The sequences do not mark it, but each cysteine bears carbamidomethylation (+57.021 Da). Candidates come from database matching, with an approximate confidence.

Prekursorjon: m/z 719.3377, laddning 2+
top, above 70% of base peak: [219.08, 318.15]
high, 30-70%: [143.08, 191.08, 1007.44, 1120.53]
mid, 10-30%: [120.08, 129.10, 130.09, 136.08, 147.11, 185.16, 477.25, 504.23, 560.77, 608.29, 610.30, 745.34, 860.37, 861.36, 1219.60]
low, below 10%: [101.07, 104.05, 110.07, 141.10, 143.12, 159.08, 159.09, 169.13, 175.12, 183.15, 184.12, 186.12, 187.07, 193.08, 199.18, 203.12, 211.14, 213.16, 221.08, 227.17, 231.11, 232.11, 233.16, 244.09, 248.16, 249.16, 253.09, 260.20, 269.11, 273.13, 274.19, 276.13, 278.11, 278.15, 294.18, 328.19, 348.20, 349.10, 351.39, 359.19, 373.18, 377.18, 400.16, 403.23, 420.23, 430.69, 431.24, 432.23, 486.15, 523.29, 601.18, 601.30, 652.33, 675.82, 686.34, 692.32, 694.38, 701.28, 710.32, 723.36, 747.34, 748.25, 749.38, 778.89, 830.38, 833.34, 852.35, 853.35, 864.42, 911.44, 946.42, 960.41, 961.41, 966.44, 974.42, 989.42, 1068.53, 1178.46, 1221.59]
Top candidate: SMVLFDHMGCLK [99%]
Mods: only the fixed ones
Chemical formula: C62H100N16O17S3
Share of listed intensity explained: 76%
Source protein: DNA topoisomerase 2-beta (TOP2B, Q02880)
Protein positions: 1020-1031
Protein's organism: Homo sapiens
Annotation:
* 219.08 = b2+
* 318.15 = b3+
* 191.08 = a2+
* 1007.44 = y8+
* 1120.53 = y9+
* 860.37 = y7+
* 129.10 = y1-H2O+
* 745.34 = y6+
* 120.08 = imm F
* 560.77 = y9++
* 147.11 = y1+
* 477.25 = y4+
* 610.30 = y10++
* 608.29 = y5+
* 1219.60 = y10+
* 130.09 = y1-NH3+
* 185.16 = int. VL-CO
* 504.23 = y8++
* 213.16 = int. VL
* 431.24 = b4+
* 110.07 = imm H
* 260.20 = y2+
* 373.18 = y6++
* 989.42 = y8-H2O+
* 420.23 = y3+
* 400.16 = int. FDH
* 1178.46 = b10+
* 830.38 = b7+
* 675.82 = y11++
* 710.32 = parent-H2O++
* 104.05 = imm M
* 349.10 = int. MGC
* 403.23 = a4+
* 231.11 = int. MV
* 486.15 = int. HMGC
* 203.12 = int. MV-CO
* 430.69 = y7++
* 601.30 = y10-H2O++
* 253.09 = int. DH
* 269.11 = int. HM

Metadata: Origin (species): Homo sapiens. Conditions of this sample: strain: K562; treatment: none (nuclear proteome); extract: nuclear extract, FASP digest; method: label-free, SAX fractionation; fraction: SAX pH 6. The fragmentation method was HCD.